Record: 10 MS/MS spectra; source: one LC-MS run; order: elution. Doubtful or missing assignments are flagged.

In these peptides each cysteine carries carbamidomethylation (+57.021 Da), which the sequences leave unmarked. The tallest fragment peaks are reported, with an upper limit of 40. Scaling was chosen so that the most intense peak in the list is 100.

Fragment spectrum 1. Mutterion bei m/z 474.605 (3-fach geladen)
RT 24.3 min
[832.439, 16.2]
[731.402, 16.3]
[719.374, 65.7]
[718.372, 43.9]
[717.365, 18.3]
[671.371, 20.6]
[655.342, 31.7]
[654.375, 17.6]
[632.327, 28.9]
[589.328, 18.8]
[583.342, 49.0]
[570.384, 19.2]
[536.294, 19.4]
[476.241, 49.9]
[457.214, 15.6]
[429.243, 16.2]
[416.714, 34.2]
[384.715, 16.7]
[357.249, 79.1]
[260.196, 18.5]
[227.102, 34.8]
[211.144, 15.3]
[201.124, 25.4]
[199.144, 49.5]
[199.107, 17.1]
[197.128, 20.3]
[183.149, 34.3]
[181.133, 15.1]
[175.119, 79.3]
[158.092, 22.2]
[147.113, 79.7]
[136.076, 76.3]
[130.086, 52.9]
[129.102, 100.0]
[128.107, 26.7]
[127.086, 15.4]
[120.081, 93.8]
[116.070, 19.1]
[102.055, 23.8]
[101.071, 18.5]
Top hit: K(+43.01)KEPEIAPEPIK
P(correct): 60%
Could also be: KK(+43.01)EPEIAPEPIK (25%); another sequence or form (15%)
The site of the modification is ambiguous.
Peak annotations, taking the likeliest candidate: 102.055 is imm. E; 129.102 is y1-H2O; 130.086 is y1-NH3; 147.113 is y1; 260.196 is y2; 357.249 is y3; 384.715 is b6^2; 429.243 is b3; 583.342 is y5; 654.375 is y6; 655.342 is b5

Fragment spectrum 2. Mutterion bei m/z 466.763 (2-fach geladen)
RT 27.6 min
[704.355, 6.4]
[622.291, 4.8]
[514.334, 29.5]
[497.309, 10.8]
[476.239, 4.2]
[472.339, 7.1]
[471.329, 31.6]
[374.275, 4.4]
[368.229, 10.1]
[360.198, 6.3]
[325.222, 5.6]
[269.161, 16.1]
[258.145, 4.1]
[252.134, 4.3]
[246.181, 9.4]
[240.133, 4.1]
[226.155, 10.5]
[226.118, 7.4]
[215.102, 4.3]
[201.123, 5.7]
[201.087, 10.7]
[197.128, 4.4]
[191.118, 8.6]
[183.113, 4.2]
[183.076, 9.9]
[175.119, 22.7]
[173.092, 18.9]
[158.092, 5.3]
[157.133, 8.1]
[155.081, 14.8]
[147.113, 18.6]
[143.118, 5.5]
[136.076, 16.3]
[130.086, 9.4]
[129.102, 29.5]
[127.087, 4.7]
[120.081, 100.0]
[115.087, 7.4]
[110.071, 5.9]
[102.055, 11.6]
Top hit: EAAFPK(+43.01)VK
P(correct): 80%
Could also be: another sequence or form (20%)
Peak annotations: 102.055 is a1; 120.081 is imm. F; 129.102 is y1-H2O; 130.086 is y1-NH3; 147.113 is y1; 173.092 is a2; 183.076 is b2-H2O; 201.087 is b2; 246.181 is y2; 269.161 is int PK(+43.01); 368.229 is int PK(+43.01)V; 497.309 is y4-NH3; 514.334 is y4

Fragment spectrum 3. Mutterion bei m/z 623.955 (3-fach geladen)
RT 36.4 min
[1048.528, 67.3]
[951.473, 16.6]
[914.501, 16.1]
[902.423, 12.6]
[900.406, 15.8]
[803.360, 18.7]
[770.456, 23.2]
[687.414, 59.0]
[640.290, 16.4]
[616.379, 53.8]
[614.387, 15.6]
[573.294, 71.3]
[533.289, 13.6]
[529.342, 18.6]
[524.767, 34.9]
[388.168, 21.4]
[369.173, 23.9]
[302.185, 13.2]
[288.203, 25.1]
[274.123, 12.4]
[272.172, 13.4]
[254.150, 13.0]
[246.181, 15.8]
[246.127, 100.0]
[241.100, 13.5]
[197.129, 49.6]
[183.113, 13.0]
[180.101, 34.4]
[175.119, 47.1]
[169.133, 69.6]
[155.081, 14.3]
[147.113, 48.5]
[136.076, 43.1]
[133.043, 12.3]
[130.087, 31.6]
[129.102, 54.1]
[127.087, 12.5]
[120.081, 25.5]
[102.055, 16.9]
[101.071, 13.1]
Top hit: CIGDTTNEGSM(+15.99)ASLQIR picked at isotope +1
P(correct): 90%
Could also be: none in contention
Peak annotations: 101.071 is imm. Q; 102.055 is imm. E; 133.043 is a1; 175.119 is y1; 246.127 is a2; 274.123 is b2; 288.203 is y2; 529.342 is y4; 616.379 is y5; 687.414 is y6; 770.456 is y7-CH4SO; 914.501 is y9-CH4SO

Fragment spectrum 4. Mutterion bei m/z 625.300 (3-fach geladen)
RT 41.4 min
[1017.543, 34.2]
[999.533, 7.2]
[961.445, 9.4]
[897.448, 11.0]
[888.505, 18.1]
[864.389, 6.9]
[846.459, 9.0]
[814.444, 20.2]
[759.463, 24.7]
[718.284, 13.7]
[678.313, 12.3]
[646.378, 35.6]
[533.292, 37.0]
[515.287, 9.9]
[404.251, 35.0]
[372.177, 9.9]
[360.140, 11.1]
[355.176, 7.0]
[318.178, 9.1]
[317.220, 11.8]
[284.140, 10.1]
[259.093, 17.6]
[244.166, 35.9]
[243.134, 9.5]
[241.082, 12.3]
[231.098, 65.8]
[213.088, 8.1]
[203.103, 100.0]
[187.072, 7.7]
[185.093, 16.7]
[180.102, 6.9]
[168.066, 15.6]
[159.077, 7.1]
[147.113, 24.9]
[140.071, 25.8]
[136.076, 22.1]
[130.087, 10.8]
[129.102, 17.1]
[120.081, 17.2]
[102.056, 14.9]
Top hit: MQEWLADPVLMEADPK picked at isotope +1
P(correct): 55%
Could also be: another sequence or form (45%)
Peak annotations: 102.056 is imm. E; 129.102 is y1-H2O; 130.087 is y1-NH3; 147.113 is y1; 180.102 is y3^2; 244.166 is y2; 999.533 is y9

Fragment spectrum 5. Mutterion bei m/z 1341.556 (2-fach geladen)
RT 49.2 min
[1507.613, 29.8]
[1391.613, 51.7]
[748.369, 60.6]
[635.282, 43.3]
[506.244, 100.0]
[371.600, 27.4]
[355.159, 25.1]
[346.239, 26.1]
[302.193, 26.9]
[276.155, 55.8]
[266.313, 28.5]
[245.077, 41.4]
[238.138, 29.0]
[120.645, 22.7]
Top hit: DSEDEGQSEAEIDEEGNVIETEEK picked at isotope +1
P(correct): 60%
Could also be: another sequence or form (40%)
Peak annotations: 245.077 is int ED; 276.155 is y2; 506.244 is y4; 635.282 is y5; 748.369 is y6; 1391.613 is y12

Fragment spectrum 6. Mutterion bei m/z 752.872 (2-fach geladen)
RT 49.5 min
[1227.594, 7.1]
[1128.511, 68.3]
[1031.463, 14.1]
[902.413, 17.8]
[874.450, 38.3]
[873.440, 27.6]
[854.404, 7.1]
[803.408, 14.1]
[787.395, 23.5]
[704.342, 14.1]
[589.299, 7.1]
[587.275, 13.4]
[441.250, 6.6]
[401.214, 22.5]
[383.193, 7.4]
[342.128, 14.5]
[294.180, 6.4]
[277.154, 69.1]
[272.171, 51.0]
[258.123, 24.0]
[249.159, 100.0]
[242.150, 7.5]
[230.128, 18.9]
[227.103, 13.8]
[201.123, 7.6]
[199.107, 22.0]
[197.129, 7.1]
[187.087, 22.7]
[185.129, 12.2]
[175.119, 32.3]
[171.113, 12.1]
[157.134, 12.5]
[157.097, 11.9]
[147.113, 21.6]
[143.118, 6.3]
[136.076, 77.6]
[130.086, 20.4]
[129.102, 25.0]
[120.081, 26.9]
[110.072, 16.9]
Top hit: YIVPEDSLADEPR picked at isotope +1
P(correct): 99%
Could also be: none in contention
Peak annotations: 136.076 is imm. Y; 157.134 is int LA-CO; 175.119 is y1; 185.129 is int LA; 197.129 is int VP; 199.107 is int PE-CO; 201.123 is int SL; 227.103 is int PE; 249.159 is a2; 272.171 is y2; 277.154 is b2; 342.128 is int PED; 401.214 is y3; 587.275 is y5; 787.395 is y7; 902.413 is y8; 1031.463 is y9; 1128.511 is y10; 1227.594 is y11

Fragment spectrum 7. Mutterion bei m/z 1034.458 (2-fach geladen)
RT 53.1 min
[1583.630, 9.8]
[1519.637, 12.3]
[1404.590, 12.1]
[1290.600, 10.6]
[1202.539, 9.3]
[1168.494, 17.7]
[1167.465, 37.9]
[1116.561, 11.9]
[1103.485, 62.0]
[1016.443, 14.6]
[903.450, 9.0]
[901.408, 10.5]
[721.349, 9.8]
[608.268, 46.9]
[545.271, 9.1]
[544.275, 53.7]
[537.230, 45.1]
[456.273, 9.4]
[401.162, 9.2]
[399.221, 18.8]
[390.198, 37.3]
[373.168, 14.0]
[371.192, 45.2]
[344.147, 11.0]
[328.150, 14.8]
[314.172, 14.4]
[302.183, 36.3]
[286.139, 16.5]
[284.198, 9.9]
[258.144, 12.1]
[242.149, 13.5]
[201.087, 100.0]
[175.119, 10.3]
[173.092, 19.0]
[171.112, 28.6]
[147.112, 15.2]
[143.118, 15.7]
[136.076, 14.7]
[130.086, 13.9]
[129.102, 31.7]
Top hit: AELGLDDSVSDDELAM(+15.99)NEK picked at isotope +1
P(correct): 99%
Could also be: none in contention
Peak annotations: 129.102 is y1-H2O; 130.086 is y1-NH3; 143.118 is int LG-CO; 147.112 is y1; 171.112 is int LG; 173.092 is a2; 201.087 is b2; 258.144 is y2-H2O; 284.198 is int LGL; 286.139 is int GLD; 314.172 is b3; 371.192 is b4; 373.168 is y3-NH3; 390.198 is y3; 399.221 is int LGLD; 401.162 is int GLDD; 537.230 is y4; 608.268 is y5; 721.349 is y6; 1016.443 is y9-CH4SO; 1103.485 is y10-CH4SO; 1167.465 is y10; 1519.637 is y14-CH4SO; 1583.630 is y14

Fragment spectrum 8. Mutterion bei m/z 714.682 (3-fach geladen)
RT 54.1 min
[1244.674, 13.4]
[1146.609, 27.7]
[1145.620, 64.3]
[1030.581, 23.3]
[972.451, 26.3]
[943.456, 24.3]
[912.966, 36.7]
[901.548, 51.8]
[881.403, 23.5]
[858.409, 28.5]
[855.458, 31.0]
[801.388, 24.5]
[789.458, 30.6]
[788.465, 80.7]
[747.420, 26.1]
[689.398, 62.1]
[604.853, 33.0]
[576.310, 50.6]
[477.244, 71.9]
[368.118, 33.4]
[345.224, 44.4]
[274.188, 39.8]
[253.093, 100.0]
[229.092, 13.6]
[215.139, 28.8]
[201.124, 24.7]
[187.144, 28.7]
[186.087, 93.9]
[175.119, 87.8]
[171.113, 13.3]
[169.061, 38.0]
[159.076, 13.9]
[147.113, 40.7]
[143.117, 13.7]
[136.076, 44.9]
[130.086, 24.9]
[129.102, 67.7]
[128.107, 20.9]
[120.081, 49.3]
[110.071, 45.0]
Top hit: DHDTDGLDISIM(+15.99)RPVDAVR picked at isotope +1
P(correct): 50%
Could also be: another sequence or form (50%)
Peak annotations: 110.071 is imm. H; 175.119 is y1; 253.093 is b2; 274.188 is y2; 345.224 is y3; 368.118 is b3

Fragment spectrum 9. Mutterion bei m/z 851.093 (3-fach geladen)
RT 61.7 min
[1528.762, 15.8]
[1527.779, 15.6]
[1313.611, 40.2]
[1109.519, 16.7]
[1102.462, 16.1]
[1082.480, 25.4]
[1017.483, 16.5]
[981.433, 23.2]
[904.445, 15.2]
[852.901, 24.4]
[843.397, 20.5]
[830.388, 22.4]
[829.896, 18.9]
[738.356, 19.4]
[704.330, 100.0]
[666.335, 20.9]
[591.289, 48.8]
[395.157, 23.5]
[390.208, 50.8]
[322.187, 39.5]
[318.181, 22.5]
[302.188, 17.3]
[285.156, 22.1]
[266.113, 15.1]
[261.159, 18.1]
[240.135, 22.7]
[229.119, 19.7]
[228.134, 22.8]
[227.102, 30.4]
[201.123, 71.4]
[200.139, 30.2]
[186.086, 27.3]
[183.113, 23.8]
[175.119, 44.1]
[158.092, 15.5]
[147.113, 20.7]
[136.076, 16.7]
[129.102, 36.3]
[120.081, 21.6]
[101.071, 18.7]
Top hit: QVVQDVSLHDLDLANAQPSGNSSR picked at isotope +1
P(correct): 40%
Could also be: another sequence or form (60%)
Peak annotations: 101.071 is a1; 158.092 is y1-NH3; 175.119 is y1; 200.139 is a2; 228.134 is b2; 666.335 is b12-H2O^2; 704.330 is y7; 1017.483 is y10

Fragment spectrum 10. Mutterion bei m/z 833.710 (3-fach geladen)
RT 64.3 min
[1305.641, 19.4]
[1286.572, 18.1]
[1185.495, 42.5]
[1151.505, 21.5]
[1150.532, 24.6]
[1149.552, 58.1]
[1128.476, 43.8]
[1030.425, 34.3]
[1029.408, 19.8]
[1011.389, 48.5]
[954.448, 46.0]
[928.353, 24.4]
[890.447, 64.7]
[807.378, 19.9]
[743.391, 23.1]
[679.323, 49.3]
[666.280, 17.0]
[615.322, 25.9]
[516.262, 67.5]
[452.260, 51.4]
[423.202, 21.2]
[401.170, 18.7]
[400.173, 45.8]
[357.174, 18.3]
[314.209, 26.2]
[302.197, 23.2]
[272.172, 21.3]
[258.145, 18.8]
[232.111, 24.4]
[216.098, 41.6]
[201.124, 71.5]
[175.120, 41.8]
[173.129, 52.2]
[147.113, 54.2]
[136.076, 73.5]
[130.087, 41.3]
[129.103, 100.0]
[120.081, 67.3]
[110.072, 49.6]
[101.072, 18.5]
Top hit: HGDISSSEDTVGVCVFQYPM(+15.99)PR picked at isotope +2
P(correct): 99%
Could also be: none in contention
Peak annotations: 101.072 is imm. Q; 110.072 is imm. H; 120.081 is imm. F; 136.076 is imm. Y; 173.129 is int IS-CO; 175.120 is y1; 201.124 is int IS; 258.145 is int TVG; 272.172 is y2; 423.202 is b4; 452.260 is y4-CH4SO; 516.262 is y4; 615.322 is y5-CH4SO; 666.280 is b7-H2O; 679.323 is y5; 807.378 is y6; 890.447 is y7-CH4SO; 928.353 is b9; 954.448 is y7; 1011.389 is b10-H2O; 1029.408 is b10; 1128.476 is b11; 1149.552 is y9-CH4SO; 1185.495 is b12; 1305.641 is y11-CH4SO

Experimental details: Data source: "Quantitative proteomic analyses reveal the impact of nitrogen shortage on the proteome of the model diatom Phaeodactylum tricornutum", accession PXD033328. Taxonomy: Phaeodactylum tricornutum. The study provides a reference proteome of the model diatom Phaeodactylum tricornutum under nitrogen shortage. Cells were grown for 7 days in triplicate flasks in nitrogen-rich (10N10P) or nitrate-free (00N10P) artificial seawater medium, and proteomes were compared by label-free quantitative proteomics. 20 µg protein stacked in NuPAGE gel, in-gel trypsin digestion, tip-based strong cation exchange into 4 fractions, C18 desalting; nanoLC (Reprosil C18, 140 min gradient) on Q Exactive HF, data-dependent MS/MS. enzyme=trypsin. Fragmentation was carried out by HCD, with Q Exactive HF as the instrument.